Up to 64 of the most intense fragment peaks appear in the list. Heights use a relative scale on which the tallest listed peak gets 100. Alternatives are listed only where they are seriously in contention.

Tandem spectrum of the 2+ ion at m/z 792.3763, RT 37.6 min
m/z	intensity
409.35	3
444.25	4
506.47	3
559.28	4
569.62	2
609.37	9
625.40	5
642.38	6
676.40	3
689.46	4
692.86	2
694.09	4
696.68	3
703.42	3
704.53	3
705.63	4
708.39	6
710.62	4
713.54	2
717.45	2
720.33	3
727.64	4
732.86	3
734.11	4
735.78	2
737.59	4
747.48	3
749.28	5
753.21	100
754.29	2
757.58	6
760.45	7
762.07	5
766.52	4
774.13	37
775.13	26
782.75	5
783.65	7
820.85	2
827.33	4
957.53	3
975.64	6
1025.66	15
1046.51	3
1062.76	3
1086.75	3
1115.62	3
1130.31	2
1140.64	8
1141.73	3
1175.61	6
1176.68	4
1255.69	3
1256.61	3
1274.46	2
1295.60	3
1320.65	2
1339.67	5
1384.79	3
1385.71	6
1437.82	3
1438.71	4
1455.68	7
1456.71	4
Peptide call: KAEDDSETVAEYVK
Conf.: 0.99
Modified residues: none
Precursor mass error: +1.1 ppm
Share of listed intensity explained: 23%
Backbone bonds with an ion: 9 of 13
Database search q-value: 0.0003
Source protein: Oligopeptide transport system permease protein (SAMN02745229_00302, A0A1M5QH15)
Neutral mass: 1582.738 Da
Stretches of unproven order: S6-T8, Y12-K14
Assignments:
409.35	3	y3
444.25	4	b4
506.47	3	unassigned
559.28	4	b5
569.62	2	unassigned
609.37	9	y5
625.40	5	unassigned
642.38	6	unassigned
676.40	3	unassigned
689.46	4	unassigned
692.86	2	unassigned
694.09	4	unassigned
696.68	3	unassigned
703.42	3	unassigned
704.53	3	unassigned
705.63	4	unassigned
708.39	6	y6
710.62	4	unassigned
713.54	2	unassigned
717.45	2	unassigned
720.33	3	unassigned
727.64	4	unassigned
732.86	3	unassigned
734.11	4	unassigned
735.78	2	unassigned
737.59	4	unassigned
747.48	3	unassigned
749.28	5	unassigned
753.21	100	unassigned
754.29	2	unassigned
757.58	6	unassigned
760.45	7	unassigned
762.07	5	unassigned
766.52	4	unassigned
774.13	37	unassigned
775.13	26	unassigned
782.75	5	unassigned
783.65	7	unassigned
820.85	2	unassigned
827.33	4	unassigned
957.53	3	b9-H2O
975.64	6	b9
1025.66	15	y9
1046.51	3	b10
1062.76	3	unassigned
1086.75	3	unassigned
1115.62	3	unassigned
1130.31	2	unassigned
1140.64	8	y10
1141.73	3	y10 M+1
1175.61	6	b11
1176.68	4	b11 M+1
1255.69	3	y11
1256.61	3	unassigned
1274.46	2	unassigned
1295.60	3	unassigned
1320.65	2	b12-H2O
1339.67	5	unassigned
1384.79	3	y12
1385.71	6	unassigned
1437.82	3	unassigned
1438.71	4	y13-NH3
1455.68	7	y13
1456.71	4	y13 M+1

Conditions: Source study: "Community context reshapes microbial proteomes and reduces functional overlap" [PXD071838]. Enzymatic digestion was performed using trypsin. Note that fragmentation was by CID. Fragment m/z values are accurate only to about 0.5.